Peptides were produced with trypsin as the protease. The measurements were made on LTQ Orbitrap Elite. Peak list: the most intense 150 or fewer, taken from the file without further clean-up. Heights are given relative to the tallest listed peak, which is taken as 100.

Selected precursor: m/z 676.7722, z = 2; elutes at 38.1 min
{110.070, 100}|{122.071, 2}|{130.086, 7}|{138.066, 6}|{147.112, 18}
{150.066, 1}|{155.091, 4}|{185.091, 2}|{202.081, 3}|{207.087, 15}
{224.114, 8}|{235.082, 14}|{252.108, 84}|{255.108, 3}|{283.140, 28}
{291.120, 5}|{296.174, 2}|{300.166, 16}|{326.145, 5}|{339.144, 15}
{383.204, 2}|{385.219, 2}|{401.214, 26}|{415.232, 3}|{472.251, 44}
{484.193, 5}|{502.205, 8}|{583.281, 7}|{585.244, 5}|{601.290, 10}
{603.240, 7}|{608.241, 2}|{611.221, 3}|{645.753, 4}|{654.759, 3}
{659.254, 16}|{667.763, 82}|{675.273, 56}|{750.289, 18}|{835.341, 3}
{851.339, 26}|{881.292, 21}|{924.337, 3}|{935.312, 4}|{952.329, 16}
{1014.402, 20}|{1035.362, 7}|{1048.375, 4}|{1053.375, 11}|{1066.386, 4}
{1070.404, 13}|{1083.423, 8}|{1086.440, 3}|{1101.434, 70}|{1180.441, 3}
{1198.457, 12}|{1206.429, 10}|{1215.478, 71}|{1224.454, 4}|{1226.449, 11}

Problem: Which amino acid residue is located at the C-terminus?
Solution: K, that is, lysine.

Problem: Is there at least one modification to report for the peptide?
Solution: Yes, as follows: methylthio (MMTS) blocking on C6 and oxidation on H10.

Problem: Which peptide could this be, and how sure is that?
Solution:
#1 HNSYTC(+45.99)EATH(+15.99)K	good

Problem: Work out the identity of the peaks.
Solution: 110.070 [imm(H)], 130.086 [y1-NH3], 147.112 [y1], 202.081 [int. NS], 224.114 [a2], 235.082 [b2-NH3], 252.108 [b2], 255.108 [int. TH(+15.99)], 283.140 [y2-NH3], 300.166 [y2], 326.145 [int. ATH(+15.99)], 339.144 [b3], 383.204 [y3-H2O], 401.214 [y3], 472.251 [y4], 484.193 [b4-H2O], 502.205 [b4], 583.281 [y5-H2O], 585.244 [b5-H2O], 601.290 [y5], 608.241 [y10(2+)], 667.763 [parent-H2O(2+)], 750.289 [y6], 851.339 [y7], 881.292 [b7], 924.337 [a8], 952.329 [b8], 1014.402 [y8], 1035.362 [b9-H2O], 1053.375 [b9], 1083.423 [y9-H2O], 1101.434 [y9], 1198.457 [y10-NH3], 1206.429 [b10], 1215.478 [y10]

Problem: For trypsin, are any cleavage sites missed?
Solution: None.

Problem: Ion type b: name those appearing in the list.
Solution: b2, b3, b4, b7, b8, b9 and b10.

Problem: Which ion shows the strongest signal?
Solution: You are looking at imm(H) at m/z 110.070, which corresponds to the immonium ion of histidine.